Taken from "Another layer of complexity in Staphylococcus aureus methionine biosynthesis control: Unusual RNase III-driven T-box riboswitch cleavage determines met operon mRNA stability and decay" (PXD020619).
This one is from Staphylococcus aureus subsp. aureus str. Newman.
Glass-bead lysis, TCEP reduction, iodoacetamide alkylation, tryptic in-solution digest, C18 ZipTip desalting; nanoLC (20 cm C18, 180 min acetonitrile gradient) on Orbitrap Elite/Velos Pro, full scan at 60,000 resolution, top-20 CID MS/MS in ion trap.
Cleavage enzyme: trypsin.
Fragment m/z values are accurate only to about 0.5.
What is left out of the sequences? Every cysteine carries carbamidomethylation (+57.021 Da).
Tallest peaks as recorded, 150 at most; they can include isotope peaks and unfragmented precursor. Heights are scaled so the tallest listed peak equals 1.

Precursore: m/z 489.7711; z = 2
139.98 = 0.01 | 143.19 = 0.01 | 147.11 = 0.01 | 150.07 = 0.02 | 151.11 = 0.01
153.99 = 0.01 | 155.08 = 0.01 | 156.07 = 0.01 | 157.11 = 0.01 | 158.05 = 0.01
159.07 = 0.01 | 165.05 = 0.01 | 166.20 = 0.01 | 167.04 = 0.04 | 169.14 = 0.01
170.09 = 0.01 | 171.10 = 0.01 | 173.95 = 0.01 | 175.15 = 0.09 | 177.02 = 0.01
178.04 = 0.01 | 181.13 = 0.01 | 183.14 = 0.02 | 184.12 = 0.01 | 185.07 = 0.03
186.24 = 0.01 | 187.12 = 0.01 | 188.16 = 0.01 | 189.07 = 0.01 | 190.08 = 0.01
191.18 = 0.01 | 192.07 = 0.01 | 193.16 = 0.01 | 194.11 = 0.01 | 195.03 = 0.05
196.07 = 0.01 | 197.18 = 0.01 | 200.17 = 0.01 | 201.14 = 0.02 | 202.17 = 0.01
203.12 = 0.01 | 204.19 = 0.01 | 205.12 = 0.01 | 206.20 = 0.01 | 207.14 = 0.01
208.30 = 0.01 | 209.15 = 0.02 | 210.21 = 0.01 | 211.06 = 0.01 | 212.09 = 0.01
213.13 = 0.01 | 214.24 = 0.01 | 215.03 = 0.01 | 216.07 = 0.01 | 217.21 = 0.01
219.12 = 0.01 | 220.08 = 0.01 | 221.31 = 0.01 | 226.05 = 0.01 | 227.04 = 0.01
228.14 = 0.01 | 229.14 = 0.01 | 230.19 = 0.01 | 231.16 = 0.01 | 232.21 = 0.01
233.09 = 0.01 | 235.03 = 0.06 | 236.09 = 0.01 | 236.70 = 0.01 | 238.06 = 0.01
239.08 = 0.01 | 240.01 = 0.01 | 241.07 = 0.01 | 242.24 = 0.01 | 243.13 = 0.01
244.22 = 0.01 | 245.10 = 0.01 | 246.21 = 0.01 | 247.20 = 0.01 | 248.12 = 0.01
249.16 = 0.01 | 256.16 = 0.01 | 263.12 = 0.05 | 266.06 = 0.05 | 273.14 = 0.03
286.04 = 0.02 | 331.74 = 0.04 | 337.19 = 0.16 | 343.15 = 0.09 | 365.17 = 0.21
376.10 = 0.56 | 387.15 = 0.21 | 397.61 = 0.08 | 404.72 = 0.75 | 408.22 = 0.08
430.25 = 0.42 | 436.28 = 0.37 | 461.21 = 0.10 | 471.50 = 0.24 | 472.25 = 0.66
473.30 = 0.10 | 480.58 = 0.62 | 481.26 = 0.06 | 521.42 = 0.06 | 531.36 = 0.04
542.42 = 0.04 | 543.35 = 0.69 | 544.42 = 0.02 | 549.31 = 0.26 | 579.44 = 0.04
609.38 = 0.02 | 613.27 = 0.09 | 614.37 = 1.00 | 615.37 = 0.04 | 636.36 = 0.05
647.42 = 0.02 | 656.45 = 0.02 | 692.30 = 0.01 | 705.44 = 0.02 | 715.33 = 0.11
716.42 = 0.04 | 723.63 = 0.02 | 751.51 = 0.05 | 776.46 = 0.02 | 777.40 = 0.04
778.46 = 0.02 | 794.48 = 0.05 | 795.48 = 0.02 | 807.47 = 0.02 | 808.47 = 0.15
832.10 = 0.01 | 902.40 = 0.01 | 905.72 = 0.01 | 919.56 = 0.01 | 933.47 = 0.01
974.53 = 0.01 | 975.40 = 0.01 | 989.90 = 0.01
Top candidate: GLGHAISSAR[Label:13C(6)15N(4)]
Est. probability: 99%
PTMs: a heavy SILAC label on R10; Chemical formula: C34[13C]6H69N11[15N]4O13; Mass error: -0.6 ppm; Explained intensity: 69%; Bonds covered: 8 of 9; Protein match: UTP--glucose-1-phosphate uridylyltransferase (gtaB, Q99RD4); Position in protein: 109-118; Taxon: Staphylococcus aureus; Order not fixed by the main ion series: S8-A9
Annotated peaks: 614.37 y6, 404.72 y8^2, 543.35 y5, 480.58 parent-18^2, 376.10 y7^2, 430.25 y4, 436.28 b5, 549.31 b6, 365.17 b4, 337.19 a4, 808.47 y8, 461.21 y9^2, 343.15 y3, 408.22 a5, 521.42 a6, 636.36 b7, 751.51 y7, 794.48 b9, 167.04 y1-18, 615.37 y6 13C, 531.36 b6-18, 777.40 b9-17, 185.07 y1, 544.42 y5 13C, 776.46 b9-18, 795.48 b9 13C, 778.46 b9-17 13C